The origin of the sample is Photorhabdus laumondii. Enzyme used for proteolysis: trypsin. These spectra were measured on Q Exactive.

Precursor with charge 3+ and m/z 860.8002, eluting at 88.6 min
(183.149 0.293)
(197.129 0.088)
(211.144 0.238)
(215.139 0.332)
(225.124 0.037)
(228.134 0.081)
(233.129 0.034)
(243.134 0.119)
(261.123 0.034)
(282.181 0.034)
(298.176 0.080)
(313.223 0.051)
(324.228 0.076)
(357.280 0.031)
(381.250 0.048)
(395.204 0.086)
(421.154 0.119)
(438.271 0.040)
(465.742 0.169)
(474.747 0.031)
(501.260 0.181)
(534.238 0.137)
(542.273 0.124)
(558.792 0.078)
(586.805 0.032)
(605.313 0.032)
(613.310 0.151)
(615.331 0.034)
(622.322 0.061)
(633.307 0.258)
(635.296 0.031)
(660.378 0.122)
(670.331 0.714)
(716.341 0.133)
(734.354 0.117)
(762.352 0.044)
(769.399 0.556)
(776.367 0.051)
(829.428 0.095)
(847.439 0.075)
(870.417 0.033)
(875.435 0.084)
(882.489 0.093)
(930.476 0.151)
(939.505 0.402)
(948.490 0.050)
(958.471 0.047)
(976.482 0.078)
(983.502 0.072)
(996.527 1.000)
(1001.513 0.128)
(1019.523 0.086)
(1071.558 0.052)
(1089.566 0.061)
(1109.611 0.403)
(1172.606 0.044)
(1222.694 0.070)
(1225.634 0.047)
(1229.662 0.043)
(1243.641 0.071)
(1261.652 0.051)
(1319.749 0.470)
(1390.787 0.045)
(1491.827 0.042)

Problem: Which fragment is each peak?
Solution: 183.15 -> int IP-28, 211.14 -> int IP, 215.14 -> a2, 225.12 -> b2-18, 228.13 -> int IGG, 233.13 -> int PY-28, 243.13 -> b2, 261.12 -> int PY, 282.18 -> int API, 324.23 -> int PII, 381.25 -> int PIIG, 395.20 -> y3, 421.15 -> int PYC(cam), 438.27 -> int PIIGG, 534.24 -> int IPYC(cam), 542.27 -> y4, 613.31 -> y5, 633.31 -> int PYC(cam)LV, 660.38 -> y13(2+), 670.33 -> y6, 734.35 -> int PYC(cam)LVT, 769.40 -> y7, 776.37 -> b6, 847.44 -> a7, 875.44 -> b7, 882.49 -> y8, 939.51 -> y9, 948.49 -> a8, 958.47 -> b8-18, 976.48 -> b8, 996.53 -> y10, 1071.56 -> b9-18, 1089.57 -> b9, 1109.61 -> y11, 1172.61 -> b10-18, 1222.69 -> y12, 1243.64 -> b11-18, 1261.65 -> b11, 1319.75 -> y13, 1390.79 -> y14, 1491.83 -> y15

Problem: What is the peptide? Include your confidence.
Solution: EIPYC(cam)LVTLTAPIIGGIVGAFGYR, probability 0.99

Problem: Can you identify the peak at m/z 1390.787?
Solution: Peak at m/z 1390.787, assigned y14: the last 14 residues (APIIGGIVGAFGYR), charge 1+.

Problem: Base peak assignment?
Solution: Ion y10 is the peak at m/z 996.527: the last 10 residues (GGIVGAFGYR), charge 1+.